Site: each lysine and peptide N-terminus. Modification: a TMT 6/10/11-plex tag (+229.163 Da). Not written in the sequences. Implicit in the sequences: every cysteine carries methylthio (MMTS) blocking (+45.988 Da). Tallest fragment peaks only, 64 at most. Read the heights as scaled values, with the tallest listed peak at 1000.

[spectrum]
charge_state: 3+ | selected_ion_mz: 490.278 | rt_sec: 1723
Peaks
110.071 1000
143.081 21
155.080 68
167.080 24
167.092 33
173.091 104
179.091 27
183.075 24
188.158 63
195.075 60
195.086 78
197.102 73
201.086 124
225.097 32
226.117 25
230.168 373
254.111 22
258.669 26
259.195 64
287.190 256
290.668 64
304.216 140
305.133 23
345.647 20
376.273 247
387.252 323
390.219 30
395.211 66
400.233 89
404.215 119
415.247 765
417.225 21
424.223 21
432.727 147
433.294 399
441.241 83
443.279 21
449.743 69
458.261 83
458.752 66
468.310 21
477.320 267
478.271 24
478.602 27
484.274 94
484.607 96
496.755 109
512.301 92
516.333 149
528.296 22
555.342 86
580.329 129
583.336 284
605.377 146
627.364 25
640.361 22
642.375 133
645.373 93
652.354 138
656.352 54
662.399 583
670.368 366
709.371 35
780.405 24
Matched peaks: y1 (376.27), y2 (477.32), y3 (605.38), y4 (662.40), y5^2 (400.23), b1 (287.19), b2 (415.25), b3 (512.30), b4 (583.34), b5 (670.37), b6^2 (404.22), b7^2 (432.73), b8^2 (496.76), y4-NH3 (645.37), b5-H2O (652.35), b6-H2O^2 (395.21), a1 (259.20), a2 (387.25), a4 (555.34), a5 (642.38), precursor-H2O^3 (484.27), precursor-NH3^3 (484.61), internal HG-CO (167.09), internal HG (195.09), internal SH-CO (197.10), internal SH (225.10), internal QP (226.12), immonium H (110.07), intact tag (230.17)
Putative peptide: GQPASHGQTK
Assignment confidence: 0.99
Calculated mass: 1467.8200 Da; Intensity explained: 74%; Cleavages seen: 9 of 9; Observed mass: 1467.812 Da; Residues the ladder does not order: none

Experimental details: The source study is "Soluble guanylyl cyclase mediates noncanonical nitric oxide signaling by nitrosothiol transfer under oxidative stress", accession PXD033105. Organisms in this study: Mus musculus and Rattus norvegicus. Enzymatic digestion was performed using trypsin. What were the spectra measured on? Q Exactive HF.